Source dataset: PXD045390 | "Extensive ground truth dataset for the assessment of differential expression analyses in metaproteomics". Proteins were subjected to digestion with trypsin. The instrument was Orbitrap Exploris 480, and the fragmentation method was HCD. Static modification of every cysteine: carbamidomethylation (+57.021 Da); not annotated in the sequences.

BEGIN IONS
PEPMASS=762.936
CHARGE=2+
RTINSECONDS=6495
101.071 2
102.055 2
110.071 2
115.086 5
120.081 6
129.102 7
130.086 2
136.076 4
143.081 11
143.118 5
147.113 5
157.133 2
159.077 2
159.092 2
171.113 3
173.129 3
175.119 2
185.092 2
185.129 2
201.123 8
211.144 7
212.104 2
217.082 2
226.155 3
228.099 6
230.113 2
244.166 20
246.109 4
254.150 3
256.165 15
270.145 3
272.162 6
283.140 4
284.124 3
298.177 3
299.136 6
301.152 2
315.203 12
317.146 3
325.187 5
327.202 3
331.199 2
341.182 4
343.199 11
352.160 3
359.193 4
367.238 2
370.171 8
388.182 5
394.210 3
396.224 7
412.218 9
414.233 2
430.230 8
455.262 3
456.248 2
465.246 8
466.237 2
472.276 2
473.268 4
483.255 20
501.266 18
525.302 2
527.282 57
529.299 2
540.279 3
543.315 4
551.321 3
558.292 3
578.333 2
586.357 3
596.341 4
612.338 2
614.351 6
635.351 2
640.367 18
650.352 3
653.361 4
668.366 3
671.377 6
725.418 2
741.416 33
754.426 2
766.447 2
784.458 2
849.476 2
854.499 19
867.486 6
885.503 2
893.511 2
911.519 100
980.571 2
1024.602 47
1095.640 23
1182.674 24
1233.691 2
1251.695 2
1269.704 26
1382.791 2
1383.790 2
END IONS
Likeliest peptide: AALSSALGLTLPDAPK
Assignment confidence: 0.99
Competing matches: n/a
Modifications: none | Share of listed intensity explained: 82% | Backbone bonds with an ion: 14 of 15 | Order not fixed by the main ion series: none
Peak annotations: 911.519: y9 | 527.282: y5 | 1024.602: y10 | 741.416: y7 | 1269.704: y13 | 1182.674: y12 | 1095.640: b12 | 244.166: y2 | 483.255: b6-H2O | 854.499: y8 | 501.266: b6 | 640.367: y6 | 256.165: b3 | 315.203: y3 | 343.199: b4 | 143.081: b2 | 412.218: b5-H2O | 430.230: b5 | 201.123: internal LS | 211.144: internal LP | 129.102: y1-H2O | 671.377: b8 | 272.162: internal ALS | 228.099: internal SSA-H2O | 614.351: b7 | 867.486: b10-H2O | 147.113: y1 | 325.187: b4-H2O | 115.086: a2 | 143.118: internal LG-CO | 596.341: b7-H2O | 246.109: internal SSA | 653.361: b8-H2O | 359.193: internal ALSS | 473.268: a6 | 284.124: internal PDA | 171.113: internal LG | 586.357: a7 | 254.150: internal ALS-H2O | 298.177: y3-NH3 | 173.129: internal LS-CO | 226.155: y2-H2O | 185.129: internal AL | 754.426: parent-NH3++ | 1251.695: y13-H2O | 885.503: b10 | 1383.790: y14 isotope | 157.133: internal AL-CO | 1382.791: y14 | 766.447: b9-H2O | 130.086: y1-NH3 | 784.458: b9 | 980.571: b11-H2O | 635.351: y13++ | 159.077: internal SA | 893.511: y9-H2O